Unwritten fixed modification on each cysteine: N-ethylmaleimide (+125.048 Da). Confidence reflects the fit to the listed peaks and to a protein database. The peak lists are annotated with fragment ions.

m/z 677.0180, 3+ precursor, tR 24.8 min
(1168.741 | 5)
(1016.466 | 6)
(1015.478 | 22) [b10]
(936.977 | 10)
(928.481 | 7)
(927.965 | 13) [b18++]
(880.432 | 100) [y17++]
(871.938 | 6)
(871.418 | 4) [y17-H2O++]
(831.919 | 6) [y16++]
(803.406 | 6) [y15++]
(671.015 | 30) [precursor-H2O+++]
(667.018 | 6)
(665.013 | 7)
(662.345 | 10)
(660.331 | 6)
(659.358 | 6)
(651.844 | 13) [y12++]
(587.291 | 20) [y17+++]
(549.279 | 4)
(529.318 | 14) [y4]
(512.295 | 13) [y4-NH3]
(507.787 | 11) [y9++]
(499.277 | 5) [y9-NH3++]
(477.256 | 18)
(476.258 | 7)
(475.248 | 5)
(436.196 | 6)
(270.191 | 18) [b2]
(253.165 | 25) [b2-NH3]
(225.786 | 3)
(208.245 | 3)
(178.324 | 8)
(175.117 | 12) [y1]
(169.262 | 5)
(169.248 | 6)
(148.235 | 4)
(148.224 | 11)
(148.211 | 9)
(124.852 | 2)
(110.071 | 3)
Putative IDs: {"LRPGSSESSNPSSTLPTRR": 0.90}
Precursor mass error: -1.3 ppm; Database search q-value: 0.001; Observed mass: 2028.032 Da

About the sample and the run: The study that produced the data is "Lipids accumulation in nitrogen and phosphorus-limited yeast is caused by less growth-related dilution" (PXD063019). Species listed for the study: Yarrowia lipolytica and Rhodotorula toruloides. The sample: strain: IFO0880; material: cells; method: label-free data-dependent acquisition, Orbitrap Fusion Lumos. Enzyme used for proteolysis: trypsin. Dissociation method: HCD.